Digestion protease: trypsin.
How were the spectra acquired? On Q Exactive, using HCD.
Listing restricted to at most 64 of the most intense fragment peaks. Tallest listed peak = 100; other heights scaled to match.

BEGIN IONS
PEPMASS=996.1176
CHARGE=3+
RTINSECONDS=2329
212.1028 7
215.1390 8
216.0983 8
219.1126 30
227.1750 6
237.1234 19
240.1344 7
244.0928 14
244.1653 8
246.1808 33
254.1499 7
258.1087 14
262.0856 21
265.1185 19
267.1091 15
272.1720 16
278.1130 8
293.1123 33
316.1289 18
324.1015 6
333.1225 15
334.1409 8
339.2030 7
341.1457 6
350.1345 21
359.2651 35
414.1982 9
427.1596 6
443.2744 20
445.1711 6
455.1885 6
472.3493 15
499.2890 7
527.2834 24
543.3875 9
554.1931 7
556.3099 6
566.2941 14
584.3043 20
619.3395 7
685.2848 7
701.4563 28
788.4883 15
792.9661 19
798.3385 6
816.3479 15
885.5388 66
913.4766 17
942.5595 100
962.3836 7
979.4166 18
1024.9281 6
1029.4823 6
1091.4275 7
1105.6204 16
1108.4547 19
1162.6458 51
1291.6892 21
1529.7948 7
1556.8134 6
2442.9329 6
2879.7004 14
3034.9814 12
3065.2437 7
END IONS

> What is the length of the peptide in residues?
28 residues.

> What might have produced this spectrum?
ASGEGNSVNYEYC(+57.02)TYEGYGPSGTAIIVK, probability 99%

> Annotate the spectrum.
y10 = 942.5595; y9 = 885.5388; y12 = 1162.6458; y3 = 359.2651; internal-YE = 293.1123; y2 = 246.1808; y7 = 701.4563; internal-PSGTAI = 527.2834; internal-C(+57.02)T = 262.0856; internal-YEG = 350.1345; y13 = 1291.6892; y9^2 = 443.2744; b11 = 1108.4547; internal-TY-CO = 237.1234; internal-TY = 265.1185; b10 = 979.4166; y11 = 1105.6204; y8 = 788.4883; b9 = 816.3479; y4 = 472.3493; internal-GEG = 244.0928; internal-PSGTA = 414.1982; y5 = 543.3875; internal-NY = 278.1130; b3 = 216.0983; b8-NH3 = 685.2848; internal-EYC(+57.02)T = 554.1931; b10-NH3 = 962.3836; b11-NH3 = 1091.4275; internal-YC(+57.02) = 324.1015; internal-II = 227.1750; b9-H2O = 798.3385

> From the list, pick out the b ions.
b3, b9, b10 and b11.

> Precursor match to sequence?
Using the theoretical m/z of 996.1186, one obtains an error of -1.0 ppm.